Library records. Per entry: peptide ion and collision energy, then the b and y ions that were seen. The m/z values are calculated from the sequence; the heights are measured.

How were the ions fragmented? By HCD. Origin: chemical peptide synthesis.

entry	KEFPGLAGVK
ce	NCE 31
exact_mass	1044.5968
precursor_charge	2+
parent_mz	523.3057
n|mass|Int.|ion
1|147.11|15|y1
2|246.18|3|y2
3|258.14|9|b2
4|303.20|12|y3
5|321.20|7|y7²⁺
6|372.21|1|b7²⁺
7|374.24|13|y4
8|394.74|4|y8²⁺
9|400.72|2|b8²⁺
10|405.21|20|b3
11|487.32|3|y5
12|544.35|12|y6
13|559.29|2|b5
14|641.40|100|y7
15|672.37|4|b6
16|743.41|3|b7
17|788.47|75|y8
18|800.43|14|b8
19|899.50|15|b9
20|917.51|49|y9

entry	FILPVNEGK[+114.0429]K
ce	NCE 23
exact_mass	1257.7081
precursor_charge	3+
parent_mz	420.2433
n|mass|Int.|ion
1|147.11|1|y1
2|261.16|38|b2
3|345.18|3|y5²⁺
4|374.24|10|b3
5|389.25|3|y2
6|394.72|2|y6²⁺
7|443.24|78|y7²⁺
8|446.27|12|y3
9|499.79|100|y8²⁺
10|556.33|1|y9²⁺
11|570.36|4|b5
12|575.31|8|y4
13|684.41|2|b6
14|689.36|18|y5
15|788.43|6|y6
16|885.48|6|y7

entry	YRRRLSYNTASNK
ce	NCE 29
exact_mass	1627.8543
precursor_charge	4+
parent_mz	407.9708
n|mass|Int.|ion
1|147.11|40|y1
2|261.16|10|y2
3|348.19|60|y3
4|370.54|55|b8³⁺
5|404.22|100|b9³⁺
6|419.22|45|y4
7|427.90|40|b10³⁺
8|456.91|35|b11³⁺
9|494.92|50|b12³⁺
10|498.28|15|b7²⁺
11|520.27|15|y5
12|555.30|60|b8²⁺
13|605.83|10|b9²⁺
14|641.34|30|b10²⁺
15|684.86|5|b11²⁺

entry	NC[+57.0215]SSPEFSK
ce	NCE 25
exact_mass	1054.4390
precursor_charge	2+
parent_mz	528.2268
n|mass|Int.|ion
1|147.11|3|y1
2|234.14|11|y2
3|275.08|61|b2
4|304.16|3|y5²⁺
5|362.11|5|b3
6|381.21|9|y3
7|449.14|3|b4
8|471.21|29|y8²⁺
9|607.31|36|y5
10|694.34|31|y6
11|781.37|100|y7
12|941.40|4|y8

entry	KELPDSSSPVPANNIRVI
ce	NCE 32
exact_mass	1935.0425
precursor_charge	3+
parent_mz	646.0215
n|mass|Int.|ion
1|132.10|4|y1
2|231.17|2|y2
3|258.14|1|b2
4|335.67|3|b6²⁺
5|371.23|10|b3
6|387.27|8|y3
7|422.71|1|b8²⁺
8|448.77|100|y8²⁺
9|468.28|2|b4
10|471.23|5|b9²⁺
11|500.36|7|y4
12|520.77|1|b10²⁺
13|583.31|6|b5
14|614.40|8|y5
15|728.44|28|y6
16|757.37|5|b7
17|799.48|24|y7
18|844.40|33|b8
19|896.53|97|y8
20|941.46|1|b9
21|995.60|2|y9
22|1040.53|21|b10
23|1092.65|2|y10

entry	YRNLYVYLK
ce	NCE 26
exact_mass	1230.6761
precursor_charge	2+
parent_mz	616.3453
n|mass|Int.|ion
1|147.11|67|y1
2|260.20|57|y2
3|320.17|4|b2
4|355.68|3|b5²⁺
5|405.22|11|b6²⁺
6|423.26|36|y3
7|434.21|2|b3
8|486.75|13|b7²⁺
9|522.33|9|y4
10|543.29|4|b8²⁺
11|547.30|6|b4
12|685.39|4|y5
13|710.36|22|b5
14|798.48|2|y6
15|809.43|82|b6
16|912.52|7|y7
17|972.49|100|b7
18|1085.58|68|b8

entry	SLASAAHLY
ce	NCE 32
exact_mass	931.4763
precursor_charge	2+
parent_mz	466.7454
n|mass|Int.|ion
1|182.08|8|y1
2|201.12|100|b2
3|272.16|12|b3
4|295.17|6|y2
5|359.19|1|b4
6|432.22|48|y3
7|503.26|14|y4
8|574.30|13|y5
9|638.33|1|b7
10|661.33|34|y6
11|732.37|64|y7

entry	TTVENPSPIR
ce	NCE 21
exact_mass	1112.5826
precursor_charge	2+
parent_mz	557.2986
n|mass|Int.|ion
1|175.12|3|y1
2|203.10|36|b2
3|302.17|9|b3
4|342.20|3|y6²⁺
5|385.26|12|y3
6|406.72|2|y7²⁺
7|431.21|21|b4
8|456.25|33|y8²⁺
9|472.29|6|y4
10|506.77|8|y9²⁺
11|545.26|30|b5
12|569.34|100|y5
13|642.31|2|b6
14|683.38|40|y6
15|729.34|3|b7
16|812.43|41|y7
17|911.49|33|y8
18|939.48|1|b9